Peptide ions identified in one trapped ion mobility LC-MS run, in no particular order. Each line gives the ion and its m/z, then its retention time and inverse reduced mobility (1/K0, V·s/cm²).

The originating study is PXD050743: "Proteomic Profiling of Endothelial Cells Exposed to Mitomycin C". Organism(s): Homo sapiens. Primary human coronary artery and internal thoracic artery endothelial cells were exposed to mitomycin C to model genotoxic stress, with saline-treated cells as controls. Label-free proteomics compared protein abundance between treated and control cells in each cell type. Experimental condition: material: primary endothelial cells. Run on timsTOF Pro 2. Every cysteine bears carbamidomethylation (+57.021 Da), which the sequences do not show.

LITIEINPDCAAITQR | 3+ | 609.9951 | 46.2 min | 0.883
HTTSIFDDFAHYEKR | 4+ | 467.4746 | 31.7 min | 0.771
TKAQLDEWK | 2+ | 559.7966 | 13.1 min | 0.890
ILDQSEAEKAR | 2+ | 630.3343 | 9.0 min | 0.981
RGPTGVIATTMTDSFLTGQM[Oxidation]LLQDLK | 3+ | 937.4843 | 62.0 min | 1.166
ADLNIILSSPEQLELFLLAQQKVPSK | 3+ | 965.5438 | 61.9 min | 1.180
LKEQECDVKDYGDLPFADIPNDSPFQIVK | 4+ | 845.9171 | 55.0 min | 1.065
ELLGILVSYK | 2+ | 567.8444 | 47.7 min | 0.906
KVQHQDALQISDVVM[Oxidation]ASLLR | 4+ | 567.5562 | 47.4 min | 0.805
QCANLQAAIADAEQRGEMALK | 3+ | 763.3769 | 48.1 min | 1.071
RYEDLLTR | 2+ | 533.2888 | 17.2 min | 0.888
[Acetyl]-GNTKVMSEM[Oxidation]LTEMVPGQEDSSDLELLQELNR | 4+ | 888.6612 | 53.5 min | 1.074
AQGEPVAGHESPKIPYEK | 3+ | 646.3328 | 15.3 min | 0.936
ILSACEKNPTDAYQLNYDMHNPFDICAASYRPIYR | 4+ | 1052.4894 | 49.4 min | 1.184
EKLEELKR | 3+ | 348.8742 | 7.9 min | 0.706
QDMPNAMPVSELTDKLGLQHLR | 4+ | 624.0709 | 51.4 min | 0.902
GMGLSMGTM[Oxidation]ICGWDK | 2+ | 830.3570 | 41.6 min | 1.073
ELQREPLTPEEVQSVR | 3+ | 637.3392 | 23.9 min | 0.889
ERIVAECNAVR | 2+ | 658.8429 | 10.5 min | 0.951
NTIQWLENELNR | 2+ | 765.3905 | 51.7 min | 1.036
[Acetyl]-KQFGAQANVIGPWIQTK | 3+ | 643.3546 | 39.4 min | 0.852
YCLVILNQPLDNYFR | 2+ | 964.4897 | 59.3 min | 1.162
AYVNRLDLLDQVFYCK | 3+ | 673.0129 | 53.9 min | 0.857
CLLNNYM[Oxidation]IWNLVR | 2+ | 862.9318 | 57.7 min | 1.095
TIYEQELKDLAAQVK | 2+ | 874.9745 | 44.0 min | 1.180
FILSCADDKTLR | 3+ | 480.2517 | 25.9 min | 0.827
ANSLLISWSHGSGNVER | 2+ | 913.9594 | 32.9 min | 1.168
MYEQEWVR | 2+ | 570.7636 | 21.8 min | 0.904
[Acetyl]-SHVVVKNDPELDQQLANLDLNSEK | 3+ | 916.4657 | 41.3 min | 1.147
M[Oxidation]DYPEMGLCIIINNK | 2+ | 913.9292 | 51.4 min | 1.123
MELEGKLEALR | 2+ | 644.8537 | 28.6 min | 1.008
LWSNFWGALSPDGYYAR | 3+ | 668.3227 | 59.5 min | 0.903
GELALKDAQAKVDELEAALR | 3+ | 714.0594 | 50.2 min | 0.938
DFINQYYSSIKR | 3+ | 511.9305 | 32.6 min | 0.792
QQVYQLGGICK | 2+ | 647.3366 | 23.3 min | 0.947
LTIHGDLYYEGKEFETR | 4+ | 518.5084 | 29.5 min | 0.812
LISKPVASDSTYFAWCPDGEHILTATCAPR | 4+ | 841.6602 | 47.4 min | 1.048
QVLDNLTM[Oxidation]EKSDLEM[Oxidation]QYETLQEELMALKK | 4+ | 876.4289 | 59.4 min | 1.055
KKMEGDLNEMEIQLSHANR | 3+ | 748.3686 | 24.5 min | 1.006
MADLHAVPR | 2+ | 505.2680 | 13.7 min | 0.875
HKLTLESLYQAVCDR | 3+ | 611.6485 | 41.5 min | 0.844
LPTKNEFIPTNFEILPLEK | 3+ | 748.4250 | 57.0 min | 0.906
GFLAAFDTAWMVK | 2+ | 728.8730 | 60.2 min | 1.078
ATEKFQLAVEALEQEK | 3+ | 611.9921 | 39.7 min | 0.890
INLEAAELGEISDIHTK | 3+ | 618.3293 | 41.4 min | 0.930
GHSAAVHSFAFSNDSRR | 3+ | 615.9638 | 11.7 min | 0.905
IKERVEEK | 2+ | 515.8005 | 5.5 min | 0.863
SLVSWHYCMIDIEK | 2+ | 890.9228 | 46.1 min | 1.150